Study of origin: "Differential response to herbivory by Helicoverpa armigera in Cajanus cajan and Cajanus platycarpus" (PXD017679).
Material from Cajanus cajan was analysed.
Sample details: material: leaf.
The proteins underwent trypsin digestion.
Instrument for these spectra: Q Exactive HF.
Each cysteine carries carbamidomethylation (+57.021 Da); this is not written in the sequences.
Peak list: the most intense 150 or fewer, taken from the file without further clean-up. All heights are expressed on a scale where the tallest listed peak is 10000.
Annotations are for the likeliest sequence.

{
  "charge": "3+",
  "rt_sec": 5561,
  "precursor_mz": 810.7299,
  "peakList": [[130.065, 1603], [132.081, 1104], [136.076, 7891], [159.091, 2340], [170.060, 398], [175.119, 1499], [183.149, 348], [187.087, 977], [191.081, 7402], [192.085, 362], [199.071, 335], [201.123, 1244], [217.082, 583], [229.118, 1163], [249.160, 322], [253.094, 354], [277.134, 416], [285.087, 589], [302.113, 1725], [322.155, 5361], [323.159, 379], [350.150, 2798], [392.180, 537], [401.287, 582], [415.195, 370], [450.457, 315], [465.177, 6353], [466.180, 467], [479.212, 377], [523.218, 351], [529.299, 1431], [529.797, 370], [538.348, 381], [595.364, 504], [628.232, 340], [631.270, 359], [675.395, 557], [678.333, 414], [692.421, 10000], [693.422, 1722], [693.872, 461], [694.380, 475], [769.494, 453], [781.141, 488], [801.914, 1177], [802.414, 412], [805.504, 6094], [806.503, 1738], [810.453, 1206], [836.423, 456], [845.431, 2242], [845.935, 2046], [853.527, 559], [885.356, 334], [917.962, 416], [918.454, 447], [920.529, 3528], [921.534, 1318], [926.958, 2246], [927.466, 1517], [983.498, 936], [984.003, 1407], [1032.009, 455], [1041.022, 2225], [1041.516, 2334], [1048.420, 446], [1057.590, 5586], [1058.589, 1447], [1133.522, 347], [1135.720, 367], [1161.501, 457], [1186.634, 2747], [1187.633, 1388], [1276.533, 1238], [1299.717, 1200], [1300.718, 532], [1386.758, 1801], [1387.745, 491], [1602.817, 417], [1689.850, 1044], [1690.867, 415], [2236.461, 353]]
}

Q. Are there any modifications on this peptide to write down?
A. No modifications to list.

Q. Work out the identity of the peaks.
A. 136.08 imm(Y); 159.09 imm(W); 175.12 y1; 199.07 int SE-H2O; 201.12 int SL; 217.08 int SE; 229.12 int DL; 253.09 int HD; 302.11 int WD; 322.16 a2; 323.16 a2 isotope; 350.15 b2; 392.18 int DLY; 401.29 y3; 415.20 int WDL; 465.18 b3; 466.18 b3 isotope; 479.21 int DLYS; 529.30 y9 2+; 529.80 y9 2+ isotope; 538.35 y4; 595.36 y5; 675.40 y6-NH3; 692.42 y6; 693.42 y6 isotope; 693.87 y12 2+; 694.38 y12 2+ isotope; 801.91 y14 2+; 802.41 y14 2+ isotope; 805.50 y7; 806.50 y7 isotope; 836.42 y15-H2O 2+; 845.43 y15 2+; 845.94 y15 2+ isotope; 917.96 y16-H2O 2+; 920.53 y8; 921.53 y8 isotope; 926.96 y16 2+; 927.47 y16 2+ isotope; 983.50 y17 2+; 984.00 y17 2+ isotope; 1032.01 y18-H2O 2+; 1041.02 y18 2+; 1041.52 y18 2+ isotope; 1057.59 y9; 1058.59 y9 isotope; 1186.63 y10; 1187.63 y10 isotope; 1299.72 y11; 1300.72 y11 isotope; 1386.76 y12; 1602.82 y14; 1689.85 y15; 1690.87 y15 isotope

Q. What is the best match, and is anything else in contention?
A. YWDLYSSESLEHDLPGHLLR
Est. probability: 99%
Next best: none

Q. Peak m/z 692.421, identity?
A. m/z 692.421 is assigned as y6, that is, the last 6 residues (PGHLLR), charge 1+.

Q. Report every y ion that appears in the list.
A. y1, y3, y4, y5, y6, y7, y8, y9, y10, y11, y12, y14, y15, y16, y17 and y18.